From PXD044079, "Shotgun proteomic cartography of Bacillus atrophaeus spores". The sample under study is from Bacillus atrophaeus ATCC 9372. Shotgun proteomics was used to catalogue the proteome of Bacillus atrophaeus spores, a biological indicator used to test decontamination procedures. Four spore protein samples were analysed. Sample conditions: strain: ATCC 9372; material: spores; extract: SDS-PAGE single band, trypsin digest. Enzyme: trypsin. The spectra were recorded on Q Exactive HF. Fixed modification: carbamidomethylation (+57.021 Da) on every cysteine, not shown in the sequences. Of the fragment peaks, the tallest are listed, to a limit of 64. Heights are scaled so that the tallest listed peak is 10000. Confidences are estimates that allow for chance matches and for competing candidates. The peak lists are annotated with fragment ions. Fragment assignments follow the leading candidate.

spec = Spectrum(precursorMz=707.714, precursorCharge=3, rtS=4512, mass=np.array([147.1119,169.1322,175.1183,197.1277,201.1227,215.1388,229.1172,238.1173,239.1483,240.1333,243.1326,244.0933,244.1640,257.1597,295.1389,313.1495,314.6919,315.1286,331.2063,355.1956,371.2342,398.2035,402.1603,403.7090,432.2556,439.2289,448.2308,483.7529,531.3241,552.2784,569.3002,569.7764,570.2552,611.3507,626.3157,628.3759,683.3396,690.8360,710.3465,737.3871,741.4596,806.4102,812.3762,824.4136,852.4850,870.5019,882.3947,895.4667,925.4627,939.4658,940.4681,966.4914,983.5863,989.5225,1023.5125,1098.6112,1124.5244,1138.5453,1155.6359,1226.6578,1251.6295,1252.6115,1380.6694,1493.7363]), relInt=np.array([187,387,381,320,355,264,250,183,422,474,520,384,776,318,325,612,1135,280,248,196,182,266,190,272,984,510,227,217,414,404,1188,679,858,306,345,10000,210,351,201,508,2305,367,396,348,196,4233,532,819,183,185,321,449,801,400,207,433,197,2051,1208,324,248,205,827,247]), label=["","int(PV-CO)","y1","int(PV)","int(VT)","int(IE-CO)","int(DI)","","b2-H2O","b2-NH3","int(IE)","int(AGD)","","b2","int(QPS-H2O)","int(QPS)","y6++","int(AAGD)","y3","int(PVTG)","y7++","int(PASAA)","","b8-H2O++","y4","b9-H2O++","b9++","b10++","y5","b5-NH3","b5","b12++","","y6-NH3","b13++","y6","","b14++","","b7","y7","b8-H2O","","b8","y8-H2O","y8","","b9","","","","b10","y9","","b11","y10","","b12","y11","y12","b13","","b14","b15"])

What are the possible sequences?
KQPSQPASAAGDIEIPVTGVR
How sure: 0.99

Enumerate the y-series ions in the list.
y1, y3, y4, y5, y6, y7, y8, y9, y10, y11 and y12.

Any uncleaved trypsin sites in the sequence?
Total missed: 1 (after K1).